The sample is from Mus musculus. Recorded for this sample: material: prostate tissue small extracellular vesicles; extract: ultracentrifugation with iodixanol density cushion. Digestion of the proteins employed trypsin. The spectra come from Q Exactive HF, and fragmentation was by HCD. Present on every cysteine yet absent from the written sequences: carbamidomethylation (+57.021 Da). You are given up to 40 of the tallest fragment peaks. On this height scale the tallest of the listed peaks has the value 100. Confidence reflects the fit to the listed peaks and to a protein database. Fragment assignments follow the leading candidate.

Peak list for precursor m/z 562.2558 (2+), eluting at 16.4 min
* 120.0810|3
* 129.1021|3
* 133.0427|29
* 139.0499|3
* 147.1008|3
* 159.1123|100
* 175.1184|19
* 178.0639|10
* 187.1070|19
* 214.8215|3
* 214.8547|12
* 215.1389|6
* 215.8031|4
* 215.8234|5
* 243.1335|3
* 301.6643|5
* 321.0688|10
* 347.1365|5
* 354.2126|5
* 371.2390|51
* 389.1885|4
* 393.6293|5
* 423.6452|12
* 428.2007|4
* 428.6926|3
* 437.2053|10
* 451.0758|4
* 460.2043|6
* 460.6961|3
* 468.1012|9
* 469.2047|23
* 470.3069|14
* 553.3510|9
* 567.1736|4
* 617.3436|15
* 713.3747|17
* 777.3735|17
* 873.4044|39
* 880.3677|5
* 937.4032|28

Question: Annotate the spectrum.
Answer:
133.04	imm C(cam)
159.11	a2+
175.12	y1+
187.11	b2+
321.07	int. CC
347.14	b3+
354.21	y3-NH3+
371.24	y3+
389.19	y6++
437.21	y7-CH4SO++
460.70	y7-NH3++
468.10	int. CCM(ox)
469.20	y7++
470.31	y4+
567.17	int. VCCM(ox)
617.34	y5+
713.37	y6-CH4SO+
777.37	y6+
873.40	y7-CH4SO+
937.40	y7+

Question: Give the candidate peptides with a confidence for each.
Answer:
#1 SVCCM(ox)VPVR 99%

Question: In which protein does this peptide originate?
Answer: Beta-defensin 50 (Defb50, Q6TU36), residues 61 to 69.